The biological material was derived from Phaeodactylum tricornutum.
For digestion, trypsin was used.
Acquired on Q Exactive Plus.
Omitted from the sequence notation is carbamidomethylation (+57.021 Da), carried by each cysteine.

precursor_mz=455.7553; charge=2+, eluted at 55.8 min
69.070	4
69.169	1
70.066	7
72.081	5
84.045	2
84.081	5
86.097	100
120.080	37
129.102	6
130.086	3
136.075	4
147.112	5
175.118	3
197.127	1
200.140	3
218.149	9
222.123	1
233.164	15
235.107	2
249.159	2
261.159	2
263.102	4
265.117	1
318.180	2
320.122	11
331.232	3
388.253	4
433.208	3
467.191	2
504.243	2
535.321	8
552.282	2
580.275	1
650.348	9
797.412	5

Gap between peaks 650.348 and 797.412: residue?
A difference of 147.064 is observed; it matches phenylalanine (F), residue mass 147.068.

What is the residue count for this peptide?
8 residues.

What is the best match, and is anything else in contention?
IFDFGLAK
Posterior probability: 0.85
Competing matches: LFDFGLAK (confidence 0.15)
Mass alone cannot separate the I and L versions.

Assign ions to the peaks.
| m/z | ion |
|---|---|
| 84.081 | imm K-NH3 |
| 86.097 | imm L/I |
| 120.080 | imm F |
| 129.102 | y1-H2O+ |
| 130.086 | y1-NH3+ |
| 147.112 | y1+ |
| 200.140 | y2-H2O+ |
| 218.149 | y2+ |
| 233.164 | a2+ |
| 235.107 | FD-CO internal |
| 261.159 | b2+ |
| 263.102 | FD internal |
| 318.180 | FGL internal |
| 320.122 | DFG internal |
| 331.232 | y3+ |
| 388.253 | y4+ |
| 433.208 | DFGL internal |
| 467.191 | FDFG internal |
| 535.321 | y5+ |
| 552.282 | a5+ |
| 580.275 | b5+ |
| 650.348 | y6+ |
| 797.412 | y7+ |

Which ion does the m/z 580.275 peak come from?
Peak at m/z 580.275, assigned b5+: the first 5 residues (IFDFG), charge 1+.

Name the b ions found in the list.
b2 and b5.

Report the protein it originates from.
Protein kinase domain-containing protein (PTTT1_LOCUS2942, A0A8J9SMS5), residues 268 to 275 (not unique: other genes encoding it, 1).